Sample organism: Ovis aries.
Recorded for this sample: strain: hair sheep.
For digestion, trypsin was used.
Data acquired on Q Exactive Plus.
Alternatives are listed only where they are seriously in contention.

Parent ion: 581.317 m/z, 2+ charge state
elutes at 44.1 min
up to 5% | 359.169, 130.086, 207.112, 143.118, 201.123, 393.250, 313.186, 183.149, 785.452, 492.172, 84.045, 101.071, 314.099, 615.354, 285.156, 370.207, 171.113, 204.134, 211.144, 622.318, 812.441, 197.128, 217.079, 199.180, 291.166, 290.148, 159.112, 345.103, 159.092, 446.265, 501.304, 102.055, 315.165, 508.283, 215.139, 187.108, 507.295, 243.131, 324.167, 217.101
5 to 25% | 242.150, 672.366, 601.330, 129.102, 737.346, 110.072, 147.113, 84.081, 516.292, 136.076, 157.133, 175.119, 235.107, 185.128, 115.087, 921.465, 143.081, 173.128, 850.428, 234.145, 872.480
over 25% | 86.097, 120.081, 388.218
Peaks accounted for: 147.113 = y1, 234.145 = y2, 291.166 = y3, 388.218 = y4, 501.304 = y5, 672.366 = y7, 785.452 = y8, 872.480 = y9, 143.081 = b2, 290.148 = b3, 129.102 = y1-H2O, 130.086 = y1-NH3, 370.207 = y4-H2O, 359.169 = b4-H2O, 115.087 = a2, 143.118 = internal IG-CO, 171.113 = internal IG, 173.128 = internal SI-CO, 183.149 = internal IP-CO, 201.123 = internal SI, 207.112 = internal FS-CO, 211.144 = internal IP, 235.107 = internal FS, 285.156 = internal IGN, 84.081 = Imm-K-NH3, 86.097 = Imm-L/I, 120.081 = Imm-F
Shortlist:
1. AAFSIGNIPGSK, 0.99
Formula: C52H84N14O16; Monoisotopic mass: 1160.6190 Da; Intensity explained: 65%; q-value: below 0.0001; Taxon: Ovis aries